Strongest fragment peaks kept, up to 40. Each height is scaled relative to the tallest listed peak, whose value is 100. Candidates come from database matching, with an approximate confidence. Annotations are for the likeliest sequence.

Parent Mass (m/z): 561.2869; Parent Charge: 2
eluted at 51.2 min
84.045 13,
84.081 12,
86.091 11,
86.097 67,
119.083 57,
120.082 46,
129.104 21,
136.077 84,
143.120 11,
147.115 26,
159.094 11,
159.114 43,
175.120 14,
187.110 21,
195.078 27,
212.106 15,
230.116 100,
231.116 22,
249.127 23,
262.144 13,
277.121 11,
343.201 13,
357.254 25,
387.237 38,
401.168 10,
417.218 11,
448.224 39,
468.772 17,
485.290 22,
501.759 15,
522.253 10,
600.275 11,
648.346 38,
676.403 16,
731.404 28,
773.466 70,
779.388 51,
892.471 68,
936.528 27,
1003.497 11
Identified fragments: y1 = 147.12, y2 = 262.14, y3 = 448.22, y5 = 648.35, y6 = 779.39, y7 = 892.47, b2 = 230.12, b3 = 343.20, y1-18 = 129.10, y8-17 = 1003.50, y8-18^2+ = 501.76, b2-18 = 212.11, Q-17 immonium = 84.05, K-17 immonium = 84.08, L/I immonium = 86.10, W immonium = 159.09
Best match: TQIMSIWDK - very high, 99%
PTMs: none; Calculated mass: 1120.5587 Da; Cleavages seen: 6 of 8; Measured neutral mass: 1120.559 Da

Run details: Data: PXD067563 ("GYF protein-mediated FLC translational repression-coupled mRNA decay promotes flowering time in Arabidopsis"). Sample origin: Arabidopsis thaliana. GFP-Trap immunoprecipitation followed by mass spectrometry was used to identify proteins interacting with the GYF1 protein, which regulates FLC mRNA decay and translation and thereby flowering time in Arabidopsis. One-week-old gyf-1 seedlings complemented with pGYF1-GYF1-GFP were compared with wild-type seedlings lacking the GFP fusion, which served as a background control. Proteins were digested with trypsin. Instrument used: Orbitrap Eclipse. Fragmentation used: HCD.